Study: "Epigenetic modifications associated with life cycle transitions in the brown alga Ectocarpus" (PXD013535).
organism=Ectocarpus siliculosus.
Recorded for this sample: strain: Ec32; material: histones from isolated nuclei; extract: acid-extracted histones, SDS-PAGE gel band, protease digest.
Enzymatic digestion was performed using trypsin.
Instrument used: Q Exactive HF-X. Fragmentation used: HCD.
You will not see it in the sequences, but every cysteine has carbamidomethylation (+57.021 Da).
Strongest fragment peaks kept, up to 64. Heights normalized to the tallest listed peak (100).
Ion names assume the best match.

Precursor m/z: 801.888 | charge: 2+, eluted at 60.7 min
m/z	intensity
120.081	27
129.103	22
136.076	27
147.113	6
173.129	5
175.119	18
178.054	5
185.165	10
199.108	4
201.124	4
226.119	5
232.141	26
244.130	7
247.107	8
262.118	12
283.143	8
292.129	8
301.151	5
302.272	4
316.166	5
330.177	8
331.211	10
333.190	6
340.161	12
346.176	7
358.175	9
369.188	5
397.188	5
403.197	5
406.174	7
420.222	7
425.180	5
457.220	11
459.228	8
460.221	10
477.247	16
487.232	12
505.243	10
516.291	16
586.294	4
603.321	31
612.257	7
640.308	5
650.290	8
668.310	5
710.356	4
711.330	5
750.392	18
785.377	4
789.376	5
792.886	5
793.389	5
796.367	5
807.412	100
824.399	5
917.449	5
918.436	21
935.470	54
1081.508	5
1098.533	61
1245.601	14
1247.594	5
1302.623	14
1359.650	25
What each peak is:
y1 +R: 175.119
y2 +G: 232.141
y3 +V: 331.211
y5 +GQ: 516.291
y6 +S: 603.321
y7 +F: 750.392
y8 +G: 807.412
y9 +Q: 935.470
y10 +Y: 1098.533
y11 +F: 1245.601
y12 +G: 1302.623
y13 +G: 1359.650
b3 +SGV: 244.130
b4 +G: 301.151
b5 +G: 358.175
b6 +F: 505.243
b7 +Y: 668.310
b8 +Q: 796.367
y6-NH3: 586.294
y9-H2O: 917.449
y9-NH3: 918.436
y9-H2O^2: 459.228
y10-NH3: 1081.508
b3-H2O: 226.119
b4-H2O: 283.143
b5-H2O: 340.161
b6-H2O: 487.232
b7-H2O: 650.290
a5: 330.177
a6: 477.247
a7: 640.308
prec-H2O^2: 792.886
GGF internal: 262.118
YQ internal: 292.129
GGFY internal: 425.180
F immonium: 120.081
Y immonium: 136.076
prec-H2O^2 13C: 793.389
Peptide matches: {"SGVGGFYQGFSGQVGR": "99%"}
Calculated monoisotopic mass: 1601.7587 Da; Matched intensity: 79%; Bonds covered: 12 of 15; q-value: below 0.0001; Protein's organism: Ectocarpus siliculosus; Observed mass: 1601.761 Da; Order not fixed by the main ion series: S1-V3, G12-Q13